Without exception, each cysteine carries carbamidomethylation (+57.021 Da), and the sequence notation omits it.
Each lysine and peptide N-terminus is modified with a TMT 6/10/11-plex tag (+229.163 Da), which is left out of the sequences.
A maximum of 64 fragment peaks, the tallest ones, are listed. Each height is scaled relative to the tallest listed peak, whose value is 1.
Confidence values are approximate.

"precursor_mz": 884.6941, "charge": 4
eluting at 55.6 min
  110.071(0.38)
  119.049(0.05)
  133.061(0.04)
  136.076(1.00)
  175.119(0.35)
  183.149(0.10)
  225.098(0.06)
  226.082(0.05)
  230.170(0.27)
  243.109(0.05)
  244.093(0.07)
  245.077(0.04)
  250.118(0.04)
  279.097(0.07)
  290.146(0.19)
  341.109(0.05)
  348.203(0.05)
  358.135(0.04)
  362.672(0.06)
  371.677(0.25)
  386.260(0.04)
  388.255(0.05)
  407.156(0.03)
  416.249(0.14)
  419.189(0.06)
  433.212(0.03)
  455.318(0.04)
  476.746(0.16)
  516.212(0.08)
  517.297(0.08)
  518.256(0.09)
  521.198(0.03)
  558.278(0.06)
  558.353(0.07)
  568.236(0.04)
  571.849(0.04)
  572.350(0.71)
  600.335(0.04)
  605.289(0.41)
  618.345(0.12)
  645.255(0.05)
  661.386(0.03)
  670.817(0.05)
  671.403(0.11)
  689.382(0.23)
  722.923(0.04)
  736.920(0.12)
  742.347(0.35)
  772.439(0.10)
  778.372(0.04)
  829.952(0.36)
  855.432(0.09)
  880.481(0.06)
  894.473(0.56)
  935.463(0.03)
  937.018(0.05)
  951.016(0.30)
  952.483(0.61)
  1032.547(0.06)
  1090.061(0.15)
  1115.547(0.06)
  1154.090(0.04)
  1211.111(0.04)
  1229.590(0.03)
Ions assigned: 175.119 (y1 +R), 290.146 (y2 +D), 419.189 (y3 +E), 518.256 (y4 +V), 605.289 (y5 +S), 742.347 (y6 +H), 371.677 (y6^2), 855.432 (y7 +I), 952.483 (y8 +P), 476.746 (y8^2), 1115.547 (y9 +Y), 558.278 (y9^2), 1229.590 (y10 +N), 416.249 (b1 +W), 517.297 (b2 +T), 618.345 (b3 +T), 689.382 (b4 +A), 572.350 (b6^2 +PK), 671.403 (b8^2 +PT), 736.920 (b9^2 +M), 772.439 (b10^2 +A), 829.952 (b11^2 +D), 894.473 (b12^2 +E), 951.016 (b13^2 +L), 1032.547 (b14^2 +Y), 1090.061 (b15^2 +D), 1154.090 (b16^2 +Q), 1211.111 (b17^2 +N), 362.672 (y6-H2O^2), 935.463 (y8-NH3), 670.817 (y11-NH3^2), 600.335 (b3-H2O), 388.255 (a1), 661.386 (a4), 225.098 (internal-HS), 243.109 (internal-QN), 244.093 (internal-DQ), 245.077 (internal-DE), 279.097 (internal-YD), 348.203 (internal-PIH), 358.135 (internal-DQN), 407.156 (internal-YDQ), 455.318 (internal-PK), 516.212 (internal-PTMAD), 521.198 (internal-YDQN), 645.255 (internal-PTMADE), 110.071 (immonium H), 136.076 (immonium Y), 230.170 (intact tag)
Match: WTTAPKPTMADELYDQNYPIHSVEDR 99%
Modified residues: only the fixed ones | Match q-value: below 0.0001 | Order not shown by the fragments: P5-K6, P7-T8

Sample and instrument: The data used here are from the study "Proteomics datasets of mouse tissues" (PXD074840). Material from Mus musculus was analysed. The sample: strain: C57BL/6N; sex: male and female mixed in TMT set. Proteins were digested with trypsin. Which instrument and fragmentation? Orbitrap Exploris 240 and HCD.